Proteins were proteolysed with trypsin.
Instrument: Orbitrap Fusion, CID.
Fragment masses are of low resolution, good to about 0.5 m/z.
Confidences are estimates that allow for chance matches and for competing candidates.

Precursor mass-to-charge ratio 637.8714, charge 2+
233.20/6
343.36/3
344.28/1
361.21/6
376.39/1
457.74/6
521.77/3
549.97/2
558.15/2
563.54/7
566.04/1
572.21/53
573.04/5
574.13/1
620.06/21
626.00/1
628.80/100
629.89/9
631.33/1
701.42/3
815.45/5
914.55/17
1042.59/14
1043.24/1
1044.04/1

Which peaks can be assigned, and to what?
233.20 [y_2] | 361.21 [y_3] | 343.36 [b_1] | 701.42 [b_4] | 815.45 [b_5] | 914.55 [b_6] | 1042.59 [b_7] | 628.80 [p-H2O^2+]

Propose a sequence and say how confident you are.
(+229.16)-LMNLNVQTL
Match probability: 99%

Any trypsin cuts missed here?
Missed sites: 0.

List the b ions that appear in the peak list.
b1, b4, b5, b6 and b7.

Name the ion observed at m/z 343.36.
m/z 343.36 is b_1: the first residue (L), charge 1+.

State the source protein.
Uncharacterized protein (PAPYR_5406, A0ABQ8UI14), residues 263 to 271.